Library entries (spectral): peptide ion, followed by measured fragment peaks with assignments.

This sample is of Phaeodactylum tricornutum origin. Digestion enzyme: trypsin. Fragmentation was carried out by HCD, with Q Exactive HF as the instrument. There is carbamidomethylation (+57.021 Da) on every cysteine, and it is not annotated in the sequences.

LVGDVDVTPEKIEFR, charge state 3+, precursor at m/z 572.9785
101.071 4
102.055 4 imm(E)
110.071 13
117.102 5
120.081 31 imm(F)
127.050 3
127.086 5
129.102 35
130.086 19
136.075 17
141.102 4
143.117 11
147.113 40
155.081 4
157.134 6
158.092 5 y1-NH3+
159.093 3
169.097 5
170.092 6
171.112 4
171.148 11
173.054 4
173.128 14
175.119 46 y1+
183.149 22
185.092 12
185.165 60 a2+
187.106 14
187.143 5
197.126 4
199.108 38
199.178 3
201.122 11
211.144 22
213.087 100
213.159 16 b2+
215.103 23
215.138 13
226.118 11 y3++
227.103 80
228.133 6
240.132 4
243.132 5
244.129 15
260.196 5
262.140 54
272.123 14
284.124 3
284.158 5
294.182 4
302.171 6
302.211 6
312.155 51
312.190 8
316.153 4
322.188 25 y2+
326.172 4
328.113 4
330.133 5
338.179 4
340.187 45
343.199 4
355.194 5
361.208 54
387.150 25
411.221 6
426.235 4
427.182 58
445.192 12
459.747 9 y7++
476.236 19
486.215 11
517.287 20
552.310 15
555.276 6
564.316 5 y4+
576.274 4
615.345 14
623.351 41
661.360 11
672.436 6
673.328 5
692.411 6 y5+
693.403 4
694.388 88
730.338 4
748.411 4
807.470 68
821.449 3 y6+
831.466 4
901.480 4 y7-NH3+
902.501 6
918.504 62 y7+
936.322 4
936.515 60
976.539 3
1019.543 19 y8+
1033.564 18
1118.602 4 y9+
1233.641 10 y10+
Probability correct: 0.99

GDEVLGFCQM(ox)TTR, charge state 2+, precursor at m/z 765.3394
101.071 8 imm(Q)
102.055 36 imm(E)
110.071 9
115.895 5
120.081 37 imm(F)
122.261 7
127.050 13
127.087 9
129.102 57
130.087 11
136.076 46
143.118 10
145.060 13 a2+
147.112 40
169.097 10
173.056 78 b2+
173.128 29
175.119 50 y1+
177.103 6
178.647 6
183.113 9
185.092 6
185.164 7
197.129 9
199.072 7
200.139 6
201.123 13
204.135 7
210.448 8
213.159 7
226.118 10
229.117 12
240.136 12
242.149 39
244.091 26
245.078 8
258.142 10
276.166 10 y2+
292.167 7
298.138 7
302.098 100 b3+
302.207 9
310.177 45
340.155 8
343.164 10
344.144 9 internal DEV
355.160 12
357.177 86
373.174 12 a4+
401.165 12 b4+
428.249 25
435.198 7
456.244 9
524.265 28
652.322 10
662.906 9
680.956 8
697.316 25
700.348 38
748.333 31
811.390 7
812.340 9 y6+
895.398 24
952.433 99 y8-CH4SO+
980.501 7
985.500 10
1016.434 28 y8+
1017.425 31
1065.519 47 y9-CH4SO+
1066.503 27
1067.529 9
1068.530 12
1129.513 23 y9+
1164.564 9
Probability correct: 0.99

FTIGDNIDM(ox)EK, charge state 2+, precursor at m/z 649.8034
101.071 4
102.055 4 imm(E)
102.174 2
110.072 4
115.087 5
120.081 100 imm(F)
120.091 3
127.087 8
128.107 4
129.065 3
129.102 46 y1-H2O+
130.087 15 y1-NH3+
136.076 54
141.102 3
143.118 9
146.061 3
147.112 21 y1+
155.082 3
158.093 2
159.077 3
159.091 4
159.113 3
167.081 2
169.098 4
169.133 5
171.113 10
173.092 3
174.055 2
175.119 28
176.107 20
183.150 3
185.073 3
185.092 4
185.165 4
186.089 3
186.123 4
187.143 15
197.128 5
199.071 2
201.123 3
204.134 3
211.144 5
213.160 2
214.155 3
215.140 4
217.097 16
221.128 19 a2+
223.108 4
226.117 3
227.102 4
230.077 2
231.113 11 b2-H2O+
240.134 5
244.165 3
245.092 11
249.123 10 b2+
249.160 12
258.145 4 y2-H2O+
262.117 28
276.157 3 y2+
277.155 9
285.193 2
287.100 2 internal GDN
294.181 3
299.170 2
302.204 3
316.165 3
331.197 3
332.200 3
355.163 4
359.029 3
359.195 2
363.183 2
371.238 3
377.148 3
423.189 4 y3+
429.033 2
446.219 2
458.278 4
461.232 9
474.216 3 y4-CH4SO+
532.266 4
538.217 4 y4+
548.321 3
633.319 12
679.784 2
709.435 9
745.452 3
748.344 11
750.355 3
765.345 4 y6+
788.457 4
832.485 5
859.452 3
873.392 15 y8-CH4SO+
875.483 5
926.400 2
937.389 5 y8+
938.404 10
986.472 4 y9-CH4SO+
Probability correct: 0.99

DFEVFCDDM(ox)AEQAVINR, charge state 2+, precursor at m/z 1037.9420
118.862 10
120.081 37 imm(F)
129.102 15
136.074 9
147.113 11
152.022 9
175.119 53 y1+
185.091 10
194.649 11
216.097 11
235.108 100 a2+
263.103 84 b2+
277.118 9 internal FE
289.161 20 y2+
302.181 41
329.144 11 internal AEQ
331.126 20
336.188 10
392.145 92 b3+
402.245 45 y3+
491.213 12 b4+
501.312 14 y4+
548.351 11
572.352 14 y5+
700.402 40
805.121 11
900.489 11 y8+
983.523 13 y9-CH4SO+
1098.557 11 y10-CH4SO+
1213.574 14 y11-CH4SO+
1277.630 12
1373.615 14 y12-CH4SO+
1374.594 37
1520.673 44 y13-CH4SO+
Probability correct: 0.99